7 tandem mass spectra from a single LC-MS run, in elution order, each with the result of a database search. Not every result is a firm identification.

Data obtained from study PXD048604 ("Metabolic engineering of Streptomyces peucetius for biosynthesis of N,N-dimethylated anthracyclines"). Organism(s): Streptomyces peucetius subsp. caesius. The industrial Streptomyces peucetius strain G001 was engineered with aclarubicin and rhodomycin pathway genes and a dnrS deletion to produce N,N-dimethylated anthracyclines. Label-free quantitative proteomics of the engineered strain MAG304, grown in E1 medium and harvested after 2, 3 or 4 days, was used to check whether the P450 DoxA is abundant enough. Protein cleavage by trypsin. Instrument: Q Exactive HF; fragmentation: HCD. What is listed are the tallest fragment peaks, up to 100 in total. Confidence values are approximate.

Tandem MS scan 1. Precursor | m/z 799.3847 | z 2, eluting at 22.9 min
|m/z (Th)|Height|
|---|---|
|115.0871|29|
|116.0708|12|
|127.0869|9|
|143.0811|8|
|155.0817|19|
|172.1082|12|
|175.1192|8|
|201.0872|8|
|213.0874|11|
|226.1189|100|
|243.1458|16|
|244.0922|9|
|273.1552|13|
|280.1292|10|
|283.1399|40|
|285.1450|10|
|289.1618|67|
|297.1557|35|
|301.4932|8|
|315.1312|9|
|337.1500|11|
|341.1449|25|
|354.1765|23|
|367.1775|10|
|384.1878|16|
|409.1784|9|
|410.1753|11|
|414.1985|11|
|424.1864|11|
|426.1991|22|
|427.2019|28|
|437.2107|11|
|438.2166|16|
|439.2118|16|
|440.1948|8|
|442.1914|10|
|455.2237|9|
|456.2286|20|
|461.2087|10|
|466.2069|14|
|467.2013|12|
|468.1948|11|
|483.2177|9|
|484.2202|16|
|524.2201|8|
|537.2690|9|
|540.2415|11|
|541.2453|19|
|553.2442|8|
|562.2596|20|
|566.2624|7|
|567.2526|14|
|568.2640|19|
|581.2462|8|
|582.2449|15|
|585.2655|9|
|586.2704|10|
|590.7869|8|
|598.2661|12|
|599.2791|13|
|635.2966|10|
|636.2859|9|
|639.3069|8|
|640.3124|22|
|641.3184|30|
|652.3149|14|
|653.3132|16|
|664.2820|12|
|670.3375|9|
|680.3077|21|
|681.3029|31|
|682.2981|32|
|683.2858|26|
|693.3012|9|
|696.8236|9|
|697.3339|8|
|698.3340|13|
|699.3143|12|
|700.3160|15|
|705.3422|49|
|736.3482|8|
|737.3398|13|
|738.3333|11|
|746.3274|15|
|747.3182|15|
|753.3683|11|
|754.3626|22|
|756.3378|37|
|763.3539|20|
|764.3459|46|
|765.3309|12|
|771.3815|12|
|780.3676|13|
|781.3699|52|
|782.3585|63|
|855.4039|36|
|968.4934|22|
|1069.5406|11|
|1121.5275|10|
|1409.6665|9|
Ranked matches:
#1 STPDQTIVH(+57.02)TGDNR	more likely than not, 75%
Annotated peaks: y1 (175.12), y2 (289.16), y4 (461.21), y5 (562.26), y6 (756.34), y7 (855.40), y8 (968.49), y9 (1069.54), y12 (1409.67), y12²⁺ (705.34), y6-H2O (738.33), y10-NH3²⁺ (590.79), y12-NH3²⁺ (696.82)

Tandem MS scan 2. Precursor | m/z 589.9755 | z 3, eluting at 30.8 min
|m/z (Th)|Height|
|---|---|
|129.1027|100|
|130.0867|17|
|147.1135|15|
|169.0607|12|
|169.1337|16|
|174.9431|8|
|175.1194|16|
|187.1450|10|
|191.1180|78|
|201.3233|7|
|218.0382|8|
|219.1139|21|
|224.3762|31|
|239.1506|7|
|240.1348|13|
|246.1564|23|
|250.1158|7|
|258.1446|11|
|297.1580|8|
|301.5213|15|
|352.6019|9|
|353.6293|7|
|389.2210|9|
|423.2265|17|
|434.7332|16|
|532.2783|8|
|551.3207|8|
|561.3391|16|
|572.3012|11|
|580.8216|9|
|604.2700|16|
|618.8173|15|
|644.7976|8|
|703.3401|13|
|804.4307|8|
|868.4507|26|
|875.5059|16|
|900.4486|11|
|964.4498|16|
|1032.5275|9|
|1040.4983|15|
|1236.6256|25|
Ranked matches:
#1 AFGQKPVGN(+0.98)GPYKFEK	highly likely, 90%
Annotated peaks: y1 (147.11), y3 (423.23), y4 (551.32), y7 (868.45), y7²⁺ (434.73), y9 (1040.50), y11 (1236.63), y11²⁺ (618.82), b2 (219.11), b5 (532.28), b9 (900.45), y1-H2O (129.10), y1-NH3 (130.09), y2-H2O (258.14), a2 (191.12), internal PYK (389.22)

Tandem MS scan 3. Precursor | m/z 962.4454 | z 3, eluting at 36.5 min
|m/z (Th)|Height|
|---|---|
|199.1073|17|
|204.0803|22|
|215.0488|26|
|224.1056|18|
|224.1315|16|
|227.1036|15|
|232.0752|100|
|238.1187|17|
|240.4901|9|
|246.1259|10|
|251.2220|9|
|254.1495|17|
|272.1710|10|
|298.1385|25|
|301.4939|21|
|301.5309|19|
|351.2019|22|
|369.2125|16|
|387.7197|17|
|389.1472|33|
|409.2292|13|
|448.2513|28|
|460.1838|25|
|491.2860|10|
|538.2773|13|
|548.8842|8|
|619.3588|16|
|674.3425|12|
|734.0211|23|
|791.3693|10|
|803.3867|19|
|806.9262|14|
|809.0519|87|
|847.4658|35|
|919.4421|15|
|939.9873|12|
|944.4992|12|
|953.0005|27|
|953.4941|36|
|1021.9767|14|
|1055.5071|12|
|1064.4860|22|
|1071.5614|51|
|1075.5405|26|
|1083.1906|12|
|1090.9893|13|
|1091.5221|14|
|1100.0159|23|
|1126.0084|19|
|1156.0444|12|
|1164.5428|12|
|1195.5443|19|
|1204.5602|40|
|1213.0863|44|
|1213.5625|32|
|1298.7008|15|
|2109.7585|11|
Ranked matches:
#1 AC(+57.02)LN(+0.98)PEAGGSSPHFASWQPDRETGRR isolated at M+1	highly likely, 90%
Annotated peaks: y6²⁺ (387.72), y13²⁺ (803.39), y19²⁺ (1064.49), y20²⁺ (1100.02), y21²⁺ (1164.54), y22²⁺ (1213.09), b2 (232.08), b4 (460.18), y19-H2O²⁺ (1055.51), y20-NH3²⁺ (1091.52), y21-NH3²⁺ (1156.04), y22-NH3²⁺ (1204.56), a2 (204.08), internal PEA (298.14), internal C(+57.02)LN(+0.98) (389.15)

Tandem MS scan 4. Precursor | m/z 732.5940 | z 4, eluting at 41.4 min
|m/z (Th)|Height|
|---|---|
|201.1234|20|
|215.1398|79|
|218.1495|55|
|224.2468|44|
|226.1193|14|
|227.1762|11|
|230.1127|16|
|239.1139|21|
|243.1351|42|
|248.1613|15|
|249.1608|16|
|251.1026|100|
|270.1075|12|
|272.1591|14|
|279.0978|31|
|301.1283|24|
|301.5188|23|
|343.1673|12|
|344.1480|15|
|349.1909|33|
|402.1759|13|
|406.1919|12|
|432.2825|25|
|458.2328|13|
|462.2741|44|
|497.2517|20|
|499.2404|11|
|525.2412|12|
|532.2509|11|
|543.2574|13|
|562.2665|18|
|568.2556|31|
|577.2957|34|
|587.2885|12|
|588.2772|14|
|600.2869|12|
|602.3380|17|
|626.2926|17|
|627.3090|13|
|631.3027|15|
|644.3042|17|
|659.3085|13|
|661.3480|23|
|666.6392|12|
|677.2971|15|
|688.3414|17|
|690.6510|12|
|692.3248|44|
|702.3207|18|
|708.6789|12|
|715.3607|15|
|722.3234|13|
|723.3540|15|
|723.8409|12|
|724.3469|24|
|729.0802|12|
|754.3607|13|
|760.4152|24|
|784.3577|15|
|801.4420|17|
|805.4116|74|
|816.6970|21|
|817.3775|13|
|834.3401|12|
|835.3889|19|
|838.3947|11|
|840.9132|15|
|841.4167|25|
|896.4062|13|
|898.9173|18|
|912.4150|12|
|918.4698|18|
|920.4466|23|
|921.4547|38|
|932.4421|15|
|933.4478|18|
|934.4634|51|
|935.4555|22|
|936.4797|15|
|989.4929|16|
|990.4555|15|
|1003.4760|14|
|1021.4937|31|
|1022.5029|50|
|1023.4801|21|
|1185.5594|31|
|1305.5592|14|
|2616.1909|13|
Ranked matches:
#1 ELYHTSAESNNGRFSNK(+58.01)EIDDLMAK	more likely than not, 65%
Annotated peaks: y2 (218.15), y3 (349.19), y4 (462.27), y5 (577.30), y6 (692.32), y7 (805.41), y8 (934.46), y14²⁺ (841.42), y24³⁺ (933.45), b2 (243.14), b3 (406.19), b4 (543.26), b5 (644.30), b20³⁺ (784.36), y2-NH3 (201.12), y17-NH3²⁺ (990.46), b4-H2O (525.24), b5-H2O (626.29), a2 (215.14), internal IDD (344.15), internal YHT (402.18)

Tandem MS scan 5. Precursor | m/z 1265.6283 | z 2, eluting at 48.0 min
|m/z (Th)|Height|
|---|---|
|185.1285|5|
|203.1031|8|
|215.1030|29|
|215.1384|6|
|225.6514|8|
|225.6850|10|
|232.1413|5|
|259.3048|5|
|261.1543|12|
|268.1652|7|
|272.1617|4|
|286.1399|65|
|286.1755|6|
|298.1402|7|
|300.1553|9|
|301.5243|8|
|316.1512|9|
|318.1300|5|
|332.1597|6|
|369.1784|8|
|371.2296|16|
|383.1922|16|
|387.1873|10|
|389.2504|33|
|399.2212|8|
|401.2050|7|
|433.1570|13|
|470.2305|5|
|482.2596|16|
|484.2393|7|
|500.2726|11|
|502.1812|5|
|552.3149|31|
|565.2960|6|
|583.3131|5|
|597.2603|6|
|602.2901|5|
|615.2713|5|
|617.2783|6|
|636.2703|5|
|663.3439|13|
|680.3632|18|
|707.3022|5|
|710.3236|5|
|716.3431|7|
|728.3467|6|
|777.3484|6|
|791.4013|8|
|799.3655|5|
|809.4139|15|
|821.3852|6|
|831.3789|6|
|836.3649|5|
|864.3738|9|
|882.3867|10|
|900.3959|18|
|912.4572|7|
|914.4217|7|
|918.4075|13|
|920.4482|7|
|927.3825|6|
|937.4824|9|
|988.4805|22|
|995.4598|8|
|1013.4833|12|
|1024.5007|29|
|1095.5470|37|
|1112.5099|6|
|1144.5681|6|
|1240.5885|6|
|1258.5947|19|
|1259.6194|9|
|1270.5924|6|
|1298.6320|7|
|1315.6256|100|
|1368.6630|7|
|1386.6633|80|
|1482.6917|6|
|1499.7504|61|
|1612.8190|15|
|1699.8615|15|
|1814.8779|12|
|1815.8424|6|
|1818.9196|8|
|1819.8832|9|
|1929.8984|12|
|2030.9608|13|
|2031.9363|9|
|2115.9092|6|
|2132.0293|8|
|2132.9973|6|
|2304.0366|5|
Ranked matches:
#1 VDALTTDDSILAGYASQEQYKGK(+57.02)	less likely, 35%
#2 VDALTTDDSILAGYASQEQYK(+57.02)GK	less likely, 20%
Annotated peaks for the leading candidate: y2 (261.15), y3 (389.25), y4 (552.31), y5 (680.36), y6 (809.41), y7 (937.48), y8 (1024.50), y9 (1095.55), y10 (1258.59), y11 (1315.63), y12 (1386.66), y13 (1499.75), y14 (1612.82), y15 (1699.86), y16 (1814.88), y17 (1929.90), y18 (2030.96), y19 (2132.03), b2 (215.10), b3 (286.14), b4 (399.22), b5 (500.27), b7 (716.34), b8 (831.38), b9 (918.41), b11 (1144.57), y5-NH3 (663.34), y6-H2O (791.40), y7-NH3 (920.45), y10-H2O (1240.59), y12-H2O (1368.66), b5-H2O (482.26), b6-H2O (583.31), b9-H2O (900.40), b10-H2O (1013.48), a4 (371.23), internal AL (185.13), internal TT (203.10), internal LT (215.14), internal ALT-H2O (268.17), internal ALT (286.18), internal DSI-H2O (298.14), internal DAL (300.16), internal DSI (316.15), internal TTD (318.13), internal DALT (401.21), internal TTDD (433.16)

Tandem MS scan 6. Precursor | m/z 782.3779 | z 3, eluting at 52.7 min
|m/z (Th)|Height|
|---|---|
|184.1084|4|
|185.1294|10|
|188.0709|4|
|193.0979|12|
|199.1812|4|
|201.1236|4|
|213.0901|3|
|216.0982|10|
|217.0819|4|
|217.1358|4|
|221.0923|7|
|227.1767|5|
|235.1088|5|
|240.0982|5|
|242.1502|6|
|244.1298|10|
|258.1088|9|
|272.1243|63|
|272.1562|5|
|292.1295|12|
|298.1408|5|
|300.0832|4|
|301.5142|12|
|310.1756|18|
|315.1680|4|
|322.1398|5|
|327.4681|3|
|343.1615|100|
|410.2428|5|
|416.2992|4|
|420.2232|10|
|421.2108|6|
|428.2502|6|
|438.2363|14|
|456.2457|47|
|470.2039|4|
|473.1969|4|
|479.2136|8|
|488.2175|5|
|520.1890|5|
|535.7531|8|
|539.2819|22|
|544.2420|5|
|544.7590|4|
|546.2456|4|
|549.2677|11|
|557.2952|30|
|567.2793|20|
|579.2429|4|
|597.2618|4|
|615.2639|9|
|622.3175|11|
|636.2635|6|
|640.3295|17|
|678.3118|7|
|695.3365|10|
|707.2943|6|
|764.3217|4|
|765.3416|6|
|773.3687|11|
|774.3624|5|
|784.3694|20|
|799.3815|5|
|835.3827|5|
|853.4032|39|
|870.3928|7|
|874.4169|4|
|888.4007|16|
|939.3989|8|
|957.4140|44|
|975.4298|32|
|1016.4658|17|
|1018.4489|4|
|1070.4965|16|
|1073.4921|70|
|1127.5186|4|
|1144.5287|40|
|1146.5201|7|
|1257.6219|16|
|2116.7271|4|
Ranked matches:
#1 (+57.02)-VDALTTDDSILAGYASQEQYK	more likely than not, 75%
Annotated peaks: y2 (310.18), y3 (438.24), y4 (567.28), y5 (695.34), y7 (853.40), y8 (1016.47), y9 (1073.49), y10 (1144.53), y11 (1257.62), b2 (272.12), b3 (343.16), b4 (456.25), b5 (557.30), b7 (773.37), b8 (888.40), b9 (975.43), y3-H2O (420.22), y3-NH3 (421.21), y4-H2O (549.27), y5-NH3 (678.31), y6-NH3 (765.34), b5-H2O (539.28), b6-H2O (640.33), b8-H2O (870.39), b9-H2O (957.41), b10-H2O (1070.50), a2 (244.13), a3 (315.17), a4 (428.25), internal AL (185.13), internal GY-CO (193.10), internal IL-CO (199.18), internal SI (201.12), internal SQ (216.10), internal TD (217.08), internal GY (221.09), internal IL (227.18), internal YA (235.11), internal QE-H2O (240.10), internal LAG (242.15), internal QE (258.11), internal QY (292.13), internal YAS (322.14), internal SQEQ (473.20)

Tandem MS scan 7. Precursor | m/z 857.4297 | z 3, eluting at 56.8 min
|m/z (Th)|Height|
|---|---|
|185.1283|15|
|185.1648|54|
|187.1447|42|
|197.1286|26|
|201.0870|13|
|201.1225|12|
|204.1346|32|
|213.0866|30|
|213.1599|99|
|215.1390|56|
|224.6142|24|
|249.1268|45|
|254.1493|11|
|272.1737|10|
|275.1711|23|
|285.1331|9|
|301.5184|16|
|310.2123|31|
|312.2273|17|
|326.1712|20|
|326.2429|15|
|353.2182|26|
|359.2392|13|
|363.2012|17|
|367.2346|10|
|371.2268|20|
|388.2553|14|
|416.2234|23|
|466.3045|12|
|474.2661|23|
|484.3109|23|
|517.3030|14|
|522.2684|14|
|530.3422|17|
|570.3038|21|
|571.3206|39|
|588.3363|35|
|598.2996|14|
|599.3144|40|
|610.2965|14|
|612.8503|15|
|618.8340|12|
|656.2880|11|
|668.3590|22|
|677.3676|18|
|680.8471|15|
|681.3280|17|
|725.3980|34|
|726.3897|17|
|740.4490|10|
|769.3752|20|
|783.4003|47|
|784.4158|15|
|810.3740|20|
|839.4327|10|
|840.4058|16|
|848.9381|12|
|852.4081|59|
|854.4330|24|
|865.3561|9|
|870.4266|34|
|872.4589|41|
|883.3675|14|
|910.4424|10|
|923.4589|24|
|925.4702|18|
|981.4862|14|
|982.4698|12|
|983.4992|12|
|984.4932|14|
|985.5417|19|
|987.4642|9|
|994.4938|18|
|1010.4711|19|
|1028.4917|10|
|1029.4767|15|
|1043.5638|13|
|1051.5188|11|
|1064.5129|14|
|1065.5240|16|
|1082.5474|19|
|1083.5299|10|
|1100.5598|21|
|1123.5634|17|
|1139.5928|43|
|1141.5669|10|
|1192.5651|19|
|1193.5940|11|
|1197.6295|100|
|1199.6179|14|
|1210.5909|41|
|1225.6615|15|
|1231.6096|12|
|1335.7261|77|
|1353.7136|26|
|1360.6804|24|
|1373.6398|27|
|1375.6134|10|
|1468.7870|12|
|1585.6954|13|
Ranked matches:
#1 LTIWGN(+0.98)HSATQYPDIFHAEIAGK	highly likely, 85%
Annotated peaks: y2 (204.13), y3 (275.17), y4 (388.26), y5 (517.30), y6 (588.34), y7 (725.40), y7²⁺ (363.20), y8 (872.46), y9 (985.54), y10 (1100.56), y11 (1197.63), y11²⁺ (599.31), y12 (1360.68), y12²⁺ (680.85), b2 (215.14), b5 (571.32), b8 (910.44), b9 (981.49), b10 (1082.55), b11 (1210.59), b12 (1373.64), b16²⁺ (923.46), y4-NH3 (371.23), y10-NH3 (1083.53), b2-H2O (197.13), b3-H2O (310.21), b10-H2O (1064.51), b11-H2O (1192.57), a2 (187.14), internal PDI (326.17), internal PDIFH (610.30), b10-H2O+i (1065.52)